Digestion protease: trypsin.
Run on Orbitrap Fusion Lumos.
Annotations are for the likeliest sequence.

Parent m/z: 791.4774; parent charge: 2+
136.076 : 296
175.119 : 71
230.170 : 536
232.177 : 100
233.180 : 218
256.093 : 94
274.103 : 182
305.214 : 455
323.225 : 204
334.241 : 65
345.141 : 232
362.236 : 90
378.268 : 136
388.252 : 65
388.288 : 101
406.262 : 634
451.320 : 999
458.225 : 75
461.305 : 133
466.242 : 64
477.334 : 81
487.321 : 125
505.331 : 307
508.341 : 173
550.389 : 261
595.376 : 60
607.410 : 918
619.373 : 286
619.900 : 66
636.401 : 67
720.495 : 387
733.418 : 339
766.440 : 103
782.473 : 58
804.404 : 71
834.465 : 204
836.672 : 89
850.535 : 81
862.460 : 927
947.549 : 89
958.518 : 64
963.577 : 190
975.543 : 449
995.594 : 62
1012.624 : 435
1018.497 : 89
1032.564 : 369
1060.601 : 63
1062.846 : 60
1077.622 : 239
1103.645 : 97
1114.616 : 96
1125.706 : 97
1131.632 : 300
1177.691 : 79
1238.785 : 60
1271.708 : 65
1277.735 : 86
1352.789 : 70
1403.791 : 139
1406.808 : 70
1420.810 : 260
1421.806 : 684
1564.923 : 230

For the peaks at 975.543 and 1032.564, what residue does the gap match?
With a residue mass of 57.021, glycine (G) matches the gap of 57.021.

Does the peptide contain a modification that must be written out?
Yes. To report: a TMTpro tag on the N-terminus and a TMTpro tag on K9.

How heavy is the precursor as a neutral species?
That works out to 1580.940 Da: (m/z − 1.00728) × 2.

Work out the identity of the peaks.
305.21 = intact tag, 378.27 = a1+, 406.26 = b1+, 451.32 = y1+, 477.33 = a2+, 487.32 = b2-H2O+, 505.33 = b2+, 550.39 = y2+, 607.41 = y3+, 619.37 = b3+, 720.50 = y4+, 733.42 = b4+, 782.47 = parent-H2O++, 834.47 = a5+, 862.46 = b5+, 947.55 = a6+, 958.52 = b6-NH3+, 963.58 = y6+, 975.54 = b6+, 1032.56 = b7+, 1060.60 = y7-NH3+, 1077.62 = y7+, 1103.65 = a8+, 1114.62 = b8-NH3+, 1131.63 = b8+

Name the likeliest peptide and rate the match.
[TMTpro]-TVNNEIGVK[TMTpro]
Match confidence: very high

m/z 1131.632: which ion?
It is b8+ at m/z 1131.632: the first 8 residues (TVNNEIGV), charge 1+.

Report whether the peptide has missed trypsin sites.
Zero missed sites.

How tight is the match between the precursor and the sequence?
Using the theoretical m/z of 791.4764, one obtains an error of +1.2 ppm.

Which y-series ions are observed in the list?
y1, y2, y3, y4, y6 and y7.